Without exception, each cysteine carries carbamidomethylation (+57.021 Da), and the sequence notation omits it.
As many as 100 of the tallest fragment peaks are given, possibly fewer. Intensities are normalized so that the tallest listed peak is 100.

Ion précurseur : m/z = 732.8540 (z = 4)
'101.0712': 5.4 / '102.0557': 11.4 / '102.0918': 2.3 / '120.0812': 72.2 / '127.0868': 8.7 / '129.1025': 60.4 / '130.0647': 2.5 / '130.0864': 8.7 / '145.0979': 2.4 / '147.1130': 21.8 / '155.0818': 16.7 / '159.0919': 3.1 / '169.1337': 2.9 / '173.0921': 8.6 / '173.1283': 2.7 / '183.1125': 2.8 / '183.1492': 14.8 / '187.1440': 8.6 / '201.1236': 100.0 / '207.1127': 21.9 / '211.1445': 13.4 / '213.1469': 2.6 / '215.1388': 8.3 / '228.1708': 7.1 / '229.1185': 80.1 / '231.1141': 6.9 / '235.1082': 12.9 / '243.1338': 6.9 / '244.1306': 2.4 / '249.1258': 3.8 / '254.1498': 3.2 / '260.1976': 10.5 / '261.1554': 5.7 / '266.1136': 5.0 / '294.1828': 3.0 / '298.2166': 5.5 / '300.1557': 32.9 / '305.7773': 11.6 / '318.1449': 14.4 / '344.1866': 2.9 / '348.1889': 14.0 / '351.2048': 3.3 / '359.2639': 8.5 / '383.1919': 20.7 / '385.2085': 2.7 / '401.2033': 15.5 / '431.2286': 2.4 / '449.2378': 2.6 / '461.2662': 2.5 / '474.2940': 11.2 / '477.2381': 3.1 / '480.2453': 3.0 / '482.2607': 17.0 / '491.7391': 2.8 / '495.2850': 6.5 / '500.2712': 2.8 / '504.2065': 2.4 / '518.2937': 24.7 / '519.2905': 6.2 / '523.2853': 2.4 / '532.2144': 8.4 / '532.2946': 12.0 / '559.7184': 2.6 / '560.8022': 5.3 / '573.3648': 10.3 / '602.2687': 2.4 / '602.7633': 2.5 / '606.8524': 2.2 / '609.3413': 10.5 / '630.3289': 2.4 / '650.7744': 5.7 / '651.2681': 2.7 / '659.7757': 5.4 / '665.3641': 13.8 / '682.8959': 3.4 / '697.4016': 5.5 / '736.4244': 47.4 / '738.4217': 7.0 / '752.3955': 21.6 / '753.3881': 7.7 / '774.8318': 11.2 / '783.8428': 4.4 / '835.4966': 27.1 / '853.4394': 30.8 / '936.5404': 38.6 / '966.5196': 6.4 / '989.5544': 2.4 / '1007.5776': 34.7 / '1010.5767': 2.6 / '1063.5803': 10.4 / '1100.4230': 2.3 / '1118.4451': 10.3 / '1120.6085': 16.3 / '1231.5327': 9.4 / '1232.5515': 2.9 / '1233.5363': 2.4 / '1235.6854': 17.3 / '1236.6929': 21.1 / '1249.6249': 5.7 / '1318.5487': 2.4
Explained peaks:
147.1130  y1 +K
261.1554  y2 +N
348.1889  y3 +S
461.2662  y4 +L
518.2937  y5 +G
665.3641  y6 +F
752.3955  y7 +S
853.4394  y8 +T
966.5196  y9 +L
1063.5803  y10 +P
532.2946  y10²⁺
1120.6085  y11 +G
560.8022  y11²⁺
1249.6249  y12 +E
235.1082  b2 +FS
1118.4451  b10
559.7184  b10²⁺
1231.5327  b11 +I
1318.5487  b12 +S
659.7757  b12²⁺
783.8428  b14²⁺ +FT
129.1025  y1-H2O
130.0864  y1-NH3
244.1306  y2-NH3
523.2853  y10-H2O²⁺
1100.4230  b10-H2O
650.7744  b12-H2O²⁺
651.2681  b12-NH3²⁺
774.8318  b14-H2O²⁺
207.1127  a2
300.1557  internal-IEG
401.2033  internal-TIEG
449.2378  internal-ISFT
101.0712  immonium Q
102.0557  immonium E
120.0812  immonium F
Leading candidate: FSDEGTHESQISFTIEGPLTSFGLSNK (99%)
Error: +1.5 ppm
Bonds covered: 17 of 26
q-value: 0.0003
Measured neutral mass: 2927.387 Da

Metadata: Derived from Homo sapiens. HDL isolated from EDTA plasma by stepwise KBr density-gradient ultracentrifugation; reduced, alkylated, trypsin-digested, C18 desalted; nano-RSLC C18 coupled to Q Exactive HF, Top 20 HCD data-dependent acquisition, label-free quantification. Conditions of this sample: material: HDL from plasma; clinical group: hemodialysis, non-diabetic. The protease here was trypsin.